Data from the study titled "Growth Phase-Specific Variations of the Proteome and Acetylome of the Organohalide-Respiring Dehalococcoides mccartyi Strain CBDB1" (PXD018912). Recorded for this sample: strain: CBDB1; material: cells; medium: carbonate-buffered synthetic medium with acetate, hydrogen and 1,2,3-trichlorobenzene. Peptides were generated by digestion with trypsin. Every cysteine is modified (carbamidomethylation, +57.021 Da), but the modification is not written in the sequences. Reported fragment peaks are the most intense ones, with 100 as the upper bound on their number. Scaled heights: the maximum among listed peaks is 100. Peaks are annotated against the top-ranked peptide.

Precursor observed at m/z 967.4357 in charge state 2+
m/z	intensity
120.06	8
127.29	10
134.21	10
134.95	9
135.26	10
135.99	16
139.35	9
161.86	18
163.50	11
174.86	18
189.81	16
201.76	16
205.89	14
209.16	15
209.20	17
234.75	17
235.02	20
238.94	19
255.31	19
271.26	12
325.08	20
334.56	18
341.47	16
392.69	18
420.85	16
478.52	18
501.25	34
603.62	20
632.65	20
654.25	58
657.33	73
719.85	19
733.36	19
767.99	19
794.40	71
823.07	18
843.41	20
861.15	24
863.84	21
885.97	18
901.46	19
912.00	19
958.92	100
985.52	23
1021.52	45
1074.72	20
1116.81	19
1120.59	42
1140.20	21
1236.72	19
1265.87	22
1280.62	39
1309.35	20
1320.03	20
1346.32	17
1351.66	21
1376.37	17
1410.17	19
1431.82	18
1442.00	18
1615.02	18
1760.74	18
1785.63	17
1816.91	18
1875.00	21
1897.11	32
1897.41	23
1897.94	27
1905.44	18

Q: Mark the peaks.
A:
501.25 → y3
654.25 → b6
657.33 → y5
733.36 → y12++
794.40 → y6
958.92 → precursor-NH3++
1021.52 → y8
1120.59 → y9
1280.62 → y10
1351.66 → y11

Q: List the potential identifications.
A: (-17.03)-QNQDNACVNLHGVYYR (0.99)

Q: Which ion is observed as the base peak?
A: mz=958.92; ion=precursor-NH3++; description=the whole peptide after loss of ammonia

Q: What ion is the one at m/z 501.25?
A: The peak at m/z 501.25 comes from y3, that is, the last 3 residues (YYR), charge 1+.

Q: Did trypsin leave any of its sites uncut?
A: Missed sites: 0.